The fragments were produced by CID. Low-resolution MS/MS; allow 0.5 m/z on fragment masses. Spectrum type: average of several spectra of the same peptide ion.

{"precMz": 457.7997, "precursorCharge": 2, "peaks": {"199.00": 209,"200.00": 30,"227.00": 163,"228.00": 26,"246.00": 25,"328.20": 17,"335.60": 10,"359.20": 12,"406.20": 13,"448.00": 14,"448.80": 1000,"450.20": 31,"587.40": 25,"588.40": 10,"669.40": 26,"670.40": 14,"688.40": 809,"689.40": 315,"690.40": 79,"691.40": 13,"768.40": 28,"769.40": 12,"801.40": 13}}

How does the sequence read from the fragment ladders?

Neutral mass 913.585 Da (precursor m/z 457.7997, 2+).

The y ladder begins at 19.018 (water plus a proton) and is read from the C-terminus:
y2 246.00: +226.98 = a gap (could be A + R, or K/Q + V, or L/I + N, in either order)
y3 359.20: +113.20 = L/I
y5 587.40: +228.20 = a gap (could be D + L/I, or E + V, or M + P, or N + N, in either order)
y6 688.40: +101.00 = T
MH+ exceeds the last y ion by 226.19, corresponding to a gap (could be E + P, or L/I + L/I, in either order)

b ladder, read from the N-terminal end, beginning with a proton (1.007):
b2 227.00: +225.99 = a gap (could be E + P, or L/I + L/I, in either order)
b3 328.20: +101.20 = T
b ion 669.40: +341.20 = an open gap
b ion 768.40: +99.00 = V
The gap from the last b ion to the whole peptide (MH+, less water) is 128.18, which corresponds to K/Q

Result: <225.99>T<228.20>LV(K/Q), incomplete where a mass is shown. L is written for L/I.

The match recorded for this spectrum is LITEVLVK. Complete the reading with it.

225.99 Da is LI, whose residues add up to 226.168.
228.20 Da is EV, whose residues add up to 228.111.
Peptide mass: 913.585 Da (calculated).

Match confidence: secure, 99%
Marked peaks: y2 +VK (246.00); y3 +L (359.20); y5 +EV (587.40); y6 +T (688.40); b2 +LI (227.00); b3 +T (328.20); b6 +EVL (669.40); b7 +V (768.40); a2 (199.00); p-H2O++ (448.80); y5 13C (588.40); y6 13C (689.40); b7 13C (769.40)